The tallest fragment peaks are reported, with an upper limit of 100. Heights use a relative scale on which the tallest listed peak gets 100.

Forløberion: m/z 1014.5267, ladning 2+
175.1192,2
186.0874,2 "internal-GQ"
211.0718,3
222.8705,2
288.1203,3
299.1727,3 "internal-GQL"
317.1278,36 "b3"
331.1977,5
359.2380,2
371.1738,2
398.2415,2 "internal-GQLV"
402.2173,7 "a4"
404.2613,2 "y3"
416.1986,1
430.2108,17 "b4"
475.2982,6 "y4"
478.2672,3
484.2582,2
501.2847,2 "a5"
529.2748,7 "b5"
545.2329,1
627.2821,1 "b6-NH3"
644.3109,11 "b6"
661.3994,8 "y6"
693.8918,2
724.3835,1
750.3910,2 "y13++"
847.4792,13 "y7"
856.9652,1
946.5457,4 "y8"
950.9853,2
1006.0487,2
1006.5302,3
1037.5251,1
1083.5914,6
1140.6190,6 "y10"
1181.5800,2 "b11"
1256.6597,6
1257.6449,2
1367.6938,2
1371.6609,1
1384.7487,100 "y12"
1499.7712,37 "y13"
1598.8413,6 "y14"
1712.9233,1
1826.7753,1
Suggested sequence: MGQLVDPFGHVWSVATRK
Posterior probability: 99%
Other candidates: n/a
Modified residues: none; Elemental formula: C92H142N26O24S; Calculated monoisotopic mass: 2027.0411 Da; Error: -1.1 ppm; Bonds covered: 10 of 17; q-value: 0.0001; From protein: Putative glyoxalase/bleomycin resistance protein/dioxygenase (NVIE_025150, A0A060HJQ9); Observed mass: 2027.039 Da; Order taken from the database: M1-Q3, P7-F8, G9-H10, S13-V14, T16-K18

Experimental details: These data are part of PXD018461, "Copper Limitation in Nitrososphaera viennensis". Organism: Nitrososphaera viennensis EN76. Sample details: strain: EN76; material: cells; treatment: copper limitation (TETA chelator); time: 13 days; extract: TRIzol protein extract. Digest: trypsin. The instrument was Q Exactive Plus. Processing: isotope clusters collapsed and converted to charge 1; other peaks left as measured.